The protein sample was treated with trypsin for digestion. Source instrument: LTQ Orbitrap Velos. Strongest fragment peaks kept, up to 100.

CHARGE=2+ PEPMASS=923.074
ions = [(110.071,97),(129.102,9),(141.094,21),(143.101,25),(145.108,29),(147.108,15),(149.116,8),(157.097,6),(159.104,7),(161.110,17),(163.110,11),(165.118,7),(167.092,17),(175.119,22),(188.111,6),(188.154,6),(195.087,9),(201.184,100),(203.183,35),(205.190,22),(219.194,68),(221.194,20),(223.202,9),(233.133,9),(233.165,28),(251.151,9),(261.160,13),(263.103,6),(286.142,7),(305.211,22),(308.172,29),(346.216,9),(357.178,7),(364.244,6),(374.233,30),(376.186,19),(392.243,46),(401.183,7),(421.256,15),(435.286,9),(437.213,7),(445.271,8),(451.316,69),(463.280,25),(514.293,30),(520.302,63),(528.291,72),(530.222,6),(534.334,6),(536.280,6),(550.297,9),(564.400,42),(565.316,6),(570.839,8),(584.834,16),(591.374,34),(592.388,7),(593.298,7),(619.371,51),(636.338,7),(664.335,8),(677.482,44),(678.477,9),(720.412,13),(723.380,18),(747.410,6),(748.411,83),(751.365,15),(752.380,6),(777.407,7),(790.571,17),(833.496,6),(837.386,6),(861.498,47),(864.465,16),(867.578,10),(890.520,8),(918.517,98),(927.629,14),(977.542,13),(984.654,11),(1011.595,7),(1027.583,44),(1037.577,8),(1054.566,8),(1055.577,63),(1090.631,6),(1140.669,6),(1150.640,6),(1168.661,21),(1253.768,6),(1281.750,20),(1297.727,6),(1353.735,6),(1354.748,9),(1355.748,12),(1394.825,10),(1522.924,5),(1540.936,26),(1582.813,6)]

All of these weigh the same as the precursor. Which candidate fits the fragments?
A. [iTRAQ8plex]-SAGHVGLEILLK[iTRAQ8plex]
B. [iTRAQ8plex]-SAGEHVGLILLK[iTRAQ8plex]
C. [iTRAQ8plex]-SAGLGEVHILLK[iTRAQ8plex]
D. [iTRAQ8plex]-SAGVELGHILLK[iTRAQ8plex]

Option D, [iTRAQ8plex]-SAGVELGHILLK[iTRAQ8plex].

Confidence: near certain, 99%
Marked peaks: 451.316 y1; 564.400 y2; 677.482 y3; 790.571 y4; 927.629 y5; 984.654 y6; 392.243 b1; 463.280 b2; 520.302 b3; 619.371 b4; 748.411 b5; 861.498 b6; 918.517 b7; 1055.577 b8; 528.291 b8(2+); 1168.661 b9; 584.834 b9(2+); 1281.750 b10; 1394.825 b11; 445.271 b2-18; 1037.577 b8-18; 1150.640 b9-18; 364.244 a1; 435.286 a2; 591.374 a4; 833.496 a6; 890.520 a7; 1027.583 a8; 1140.669 a9; 129.102 internal-GV-28; 157.097 internal-GV; 167.092 internal-GH-28; 195.087 internal-GH; 251.151 internal-HI; 308.172 internal-LGH; 357.178 internal-AGVE; 421.256 internal-LGHI; 437.213 internal-ELGH; 110.071 imm(H); 305.211 intact tag